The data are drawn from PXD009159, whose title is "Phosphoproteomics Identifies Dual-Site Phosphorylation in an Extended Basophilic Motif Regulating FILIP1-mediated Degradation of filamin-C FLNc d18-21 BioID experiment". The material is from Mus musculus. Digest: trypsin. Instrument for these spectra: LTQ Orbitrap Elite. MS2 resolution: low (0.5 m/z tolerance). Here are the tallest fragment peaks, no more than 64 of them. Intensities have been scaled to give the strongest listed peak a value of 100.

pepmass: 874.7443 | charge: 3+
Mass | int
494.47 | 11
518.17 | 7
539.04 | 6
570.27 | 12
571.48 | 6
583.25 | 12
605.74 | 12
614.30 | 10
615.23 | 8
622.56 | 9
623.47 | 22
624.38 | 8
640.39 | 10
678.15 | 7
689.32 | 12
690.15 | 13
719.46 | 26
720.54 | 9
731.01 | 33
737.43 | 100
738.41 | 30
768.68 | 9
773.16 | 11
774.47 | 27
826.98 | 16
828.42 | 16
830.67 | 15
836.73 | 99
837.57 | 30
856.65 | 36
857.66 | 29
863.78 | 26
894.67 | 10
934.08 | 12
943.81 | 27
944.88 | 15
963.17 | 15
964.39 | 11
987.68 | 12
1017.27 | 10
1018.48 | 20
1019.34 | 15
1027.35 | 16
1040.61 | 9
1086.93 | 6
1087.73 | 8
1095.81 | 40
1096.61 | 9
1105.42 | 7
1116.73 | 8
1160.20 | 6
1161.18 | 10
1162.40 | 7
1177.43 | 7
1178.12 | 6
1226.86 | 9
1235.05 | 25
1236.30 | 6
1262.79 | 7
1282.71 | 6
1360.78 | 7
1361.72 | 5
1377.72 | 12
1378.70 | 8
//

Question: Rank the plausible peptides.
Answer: DSVMHQK(+8.01)DEALDEENK(+8.01)PGGQQDK(+8.01) 99%

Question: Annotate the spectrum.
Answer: 494.47 is y9(2+), 570.27 is b5, 583.25 is y5, 640.39 is y6, 689.32 is b12(2+), 731.01 is y19(3+), 737.43 is y7 or y13(2+), 773.16 is y14(2+), 774.47 is y20(3+), 836.73 is y22(3+), 943.81 is b16(2+), 963.17 is y17(2+), 987.68 is y9, 1027.35 is y18(2+), 1095.81 is y19(2+), 1116.73 is y10, 1161.18 is y20(2+), 1177.43 is b21(2+), 1235.05 is b22(2+), 1262.79 is b11, 1360.78 is y12, 1361.72 is y12 M+1, 1377.72 is b12, 1378.70 is b12 M+1

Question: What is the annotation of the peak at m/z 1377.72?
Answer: Peak m/z 1377.72 -> b12: the first 12 residues (DSVMHQKDEALD), charge 1+.

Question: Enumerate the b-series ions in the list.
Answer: b5, b11, b12, b16, b21 and b22.